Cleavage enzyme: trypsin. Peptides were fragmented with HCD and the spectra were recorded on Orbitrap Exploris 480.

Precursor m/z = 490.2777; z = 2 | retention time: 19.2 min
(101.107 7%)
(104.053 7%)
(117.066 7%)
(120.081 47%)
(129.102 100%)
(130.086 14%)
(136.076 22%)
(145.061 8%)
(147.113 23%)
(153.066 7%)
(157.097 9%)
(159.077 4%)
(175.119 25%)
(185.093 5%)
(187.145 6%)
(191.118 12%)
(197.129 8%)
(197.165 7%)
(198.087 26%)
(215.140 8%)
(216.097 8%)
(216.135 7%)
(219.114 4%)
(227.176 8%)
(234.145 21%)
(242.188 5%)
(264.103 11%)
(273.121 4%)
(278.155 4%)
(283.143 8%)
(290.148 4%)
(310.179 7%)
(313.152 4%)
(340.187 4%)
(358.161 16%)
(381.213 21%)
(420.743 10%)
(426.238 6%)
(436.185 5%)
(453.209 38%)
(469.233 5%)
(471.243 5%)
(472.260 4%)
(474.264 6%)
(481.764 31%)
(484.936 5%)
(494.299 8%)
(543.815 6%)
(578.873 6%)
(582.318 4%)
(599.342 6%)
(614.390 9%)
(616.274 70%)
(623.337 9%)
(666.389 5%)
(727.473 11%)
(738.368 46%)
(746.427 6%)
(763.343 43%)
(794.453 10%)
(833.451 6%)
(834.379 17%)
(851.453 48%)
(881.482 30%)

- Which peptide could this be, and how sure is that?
  #1 KLDEIFSK [0.99]

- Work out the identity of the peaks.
  129.102 [y1-H2O], 851.453 [y7], 120.081 [Imm-F], 738.368 [y6], 481.764 [precursor-NH3^2], 147.113 [y1], 381.213 [y3], 234.145 [y2], 358.161 [internal LDE], 130.086 [y1-NH3], 623.337 [y5], 494.299 [y4], 101.107 [a1], 216.135 [y2-H2O], 599.342 [b5], 469.233 [b4-NH3], 242.188 [b2], 471.243 [internal LDEI], 340.187 [b3-NH3], 582.318 [b5-NH3]
Apparently also in the isolation window: GSAFYYDR [z=2] - 145.061 [b2], 175.119 [y1], 216.097 [b3], 290.148 [y2], 453.209 [y3], 616.274 [y4], 763.343 [y5], 834.379 [y6]